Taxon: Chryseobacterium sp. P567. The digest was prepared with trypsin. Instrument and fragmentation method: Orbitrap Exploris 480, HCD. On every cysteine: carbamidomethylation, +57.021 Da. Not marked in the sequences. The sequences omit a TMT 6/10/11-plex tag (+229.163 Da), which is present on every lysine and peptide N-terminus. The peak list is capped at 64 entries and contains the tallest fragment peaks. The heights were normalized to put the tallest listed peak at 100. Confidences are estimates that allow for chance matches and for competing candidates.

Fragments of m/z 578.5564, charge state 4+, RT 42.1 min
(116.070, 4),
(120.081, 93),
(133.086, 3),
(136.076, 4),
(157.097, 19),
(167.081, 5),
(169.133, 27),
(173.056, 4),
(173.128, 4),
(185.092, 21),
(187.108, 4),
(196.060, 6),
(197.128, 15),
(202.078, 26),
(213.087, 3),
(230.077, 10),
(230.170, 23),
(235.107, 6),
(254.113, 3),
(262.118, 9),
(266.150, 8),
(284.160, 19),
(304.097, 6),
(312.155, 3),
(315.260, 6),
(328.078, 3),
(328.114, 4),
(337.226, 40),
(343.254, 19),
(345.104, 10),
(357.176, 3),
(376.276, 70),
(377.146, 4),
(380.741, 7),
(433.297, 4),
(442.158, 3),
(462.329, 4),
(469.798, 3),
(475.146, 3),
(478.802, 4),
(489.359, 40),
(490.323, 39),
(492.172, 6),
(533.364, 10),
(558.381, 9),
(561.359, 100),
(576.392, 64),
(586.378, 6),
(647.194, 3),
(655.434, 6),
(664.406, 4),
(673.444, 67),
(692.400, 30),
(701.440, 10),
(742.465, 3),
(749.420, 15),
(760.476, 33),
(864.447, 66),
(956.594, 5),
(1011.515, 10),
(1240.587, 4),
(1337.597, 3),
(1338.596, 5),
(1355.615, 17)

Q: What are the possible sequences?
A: LFAMGDFNDDPVSPSLK
Certainty: near certain

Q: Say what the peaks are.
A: 376.28 = y1+; 489.36 = y2+; 576.39 = y3+; 673.44 = y4+; 337.23 = y4++; 760.48 = y5+; 380.74 = y5++; 956.59 = y7+; 478.80 = y7++; 343.25 = b1+; 490.32 = b2+; 561.36 = b3+; 692.40 = b4+; 749.42 = b5+; 864.45 = b6+; 1011.52 = b7+; 1240.59 = b9+; 1355.62 = b10+; 558.38 = y3-H2O+; 655.43 = y4-H2O+; 742.47 = y5-H2O+; 469.80 = y7-H2O++; 1337.60 = b10-H2O+; 1338.60 = b10-NH3+; 315.26 = a1+; 462.33 = a2+; 533.36 = a3+; 664.41 = a4+; 157.10 = int. SP-CO; 167.08 = int. SP-H2O; 169.13 = int. PV-CO; 173.06 = int. GD; 185.09 = int. SP; 187.11 = int. VS; 197.13 = int. PV; 213.09 = int. DP; 230.08 = int. ND; 262.12 = int. FN; 266.15 = int. PVS-H2O; 284.16 = int. PVS; 304.10 = int. MGD; 312.16 = int. DPV; 328.11 = int. DDP; 345.10 = int. NDD; 377.15 = int. DFN; 442.16 = int. NDDP; 492.17 = int. DFND; 120.08 = Imm-F; 230.17 = intact tag

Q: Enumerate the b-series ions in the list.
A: b1, b2, b3, b4, b5, b6, b7, b9 and b10.

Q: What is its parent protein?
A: Endonuclease (EU348_17625, A0A411DRA8, Chryseobacterium indologenes), residues 269 to 285.

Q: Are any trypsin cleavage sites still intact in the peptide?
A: No, none.